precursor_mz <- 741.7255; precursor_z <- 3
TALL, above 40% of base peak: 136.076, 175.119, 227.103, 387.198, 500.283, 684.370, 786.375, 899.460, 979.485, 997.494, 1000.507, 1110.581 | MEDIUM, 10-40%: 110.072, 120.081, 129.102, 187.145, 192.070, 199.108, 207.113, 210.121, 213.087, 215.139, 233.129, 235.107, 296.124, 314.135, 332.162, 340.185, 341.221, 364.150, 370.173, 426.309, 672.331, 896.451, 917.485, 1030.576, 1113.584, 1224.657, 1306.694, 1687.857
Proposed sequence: LRDEVAPDTLLTINGDIPDR [0.99]
Modified residues: none
Chemical formula: C95H159N27O34
Precursor error: +0.2 ppm
Intensity explained: 65%
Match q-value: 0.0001
Protein: Probable tRNA-dihydrouridine synthase 2 (dus2, O31546)
Taxon: Bacillus subtilis
Peak assignments: [(175.12, "y1"), (187.15, "internal TL-CO"), (213.09, "internal PD"), (215.14, "internal TL"), (296.12, "internal PDT-H2O"), (314.14, "internal PDT"), (370.17, "y3-NH3"), (387.20, "y3"), (500.28, "y4"), (672.33, "y6"), (684.37, "b6"), (786.38, "y7"), (896.45, "b8"), (899.46, "y8"), (979.49, "b9-H2O"), (997.49, "b9"), (1000.51, "y9"), (1110.58, "b10"), (1113.58, "y10"), (1306.69, "b12-H2O")]

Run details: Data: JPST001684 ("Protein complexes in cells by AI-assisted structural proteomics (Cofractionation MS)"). Organism(s): Bacillus subtilis subsp. subtilis str. 168. Experimental condition: strain: 168. The sample was digested using trypsin. The spectra were recorded on Q Exactive.